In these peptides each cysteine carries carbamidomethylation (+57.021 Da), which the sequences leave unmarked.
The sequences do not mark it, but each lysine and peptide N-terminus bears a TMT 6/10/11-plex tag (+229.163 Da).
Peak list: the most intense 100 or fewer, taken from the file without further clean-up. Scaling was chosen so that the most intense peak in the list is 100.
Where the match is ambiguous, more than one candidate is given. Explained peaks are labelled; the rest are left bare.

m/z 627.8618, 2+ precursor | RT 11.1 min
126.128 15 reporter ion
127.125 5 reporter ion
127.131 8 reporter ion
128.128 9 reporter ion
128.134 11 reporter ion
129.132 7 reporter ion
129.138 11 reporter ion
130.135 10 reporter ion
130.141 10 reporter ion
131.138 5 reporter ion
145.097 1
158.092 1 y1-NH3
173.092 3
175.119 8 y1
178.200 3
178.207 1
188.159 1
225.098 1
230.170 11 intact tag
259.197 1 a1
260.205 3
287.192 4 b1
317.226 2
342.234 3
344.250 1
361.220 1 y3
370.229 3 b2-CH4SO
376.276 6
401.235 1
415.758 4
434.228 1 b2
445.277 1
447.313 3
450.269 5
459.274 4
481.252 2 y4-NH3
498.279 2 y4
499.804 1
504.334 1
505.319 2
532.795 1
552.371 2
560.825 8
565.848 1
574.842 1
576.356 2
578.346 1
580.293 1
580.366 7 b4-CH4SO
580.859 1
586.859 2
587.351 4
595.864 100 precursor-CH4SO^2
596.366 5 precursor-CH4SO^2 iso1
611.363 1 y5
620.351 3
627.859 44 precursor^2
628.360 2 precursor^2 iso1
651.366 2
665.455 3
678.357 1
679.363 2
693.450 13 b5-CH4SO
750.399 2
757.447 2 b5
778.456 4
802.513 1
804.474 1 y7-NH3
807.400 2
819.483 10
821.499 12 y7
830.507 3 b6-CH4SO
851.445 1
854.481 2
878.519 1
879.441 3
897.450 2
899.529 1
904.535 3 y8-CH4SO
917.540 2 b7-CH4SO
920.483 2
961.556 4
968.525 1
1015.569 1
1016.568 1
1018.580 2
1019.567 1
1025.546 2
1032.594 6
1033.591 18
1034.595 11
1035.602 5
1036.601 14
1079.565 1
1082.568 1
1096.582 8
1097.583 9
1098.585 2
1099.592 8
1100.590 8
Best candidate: GM[Oxidation]PLLHSVR
Confidence: 90%
Chemical formula: C52[13C]4H96N15[15N]O14S; Calculated mass: 1253.7117 Da; Error: -2.1 ppm; Intensity explained: 60%; Cleavages seen: 6 of 8; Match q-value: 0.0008; Protein's organism: Mus musculus; Precursor neutral mass: 1253.709 Da; Order taken from the database: P3-L4, S7-V8

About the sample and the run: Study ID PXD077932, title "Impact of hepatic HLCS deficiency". Sample from Mus musculus. Sample conditions: run type: fraction series; material: liver; genotype: Hlcs floxed; time: 24 h fasted; tmt mix: eGFP-injected control and iCre-injected Hlcs liver knockout; fraction: 1. Protease for the digest: trypsin. Tandem mass spectra were obtained on Orbitrap Fusion Lumos by means of HCD fragmentation.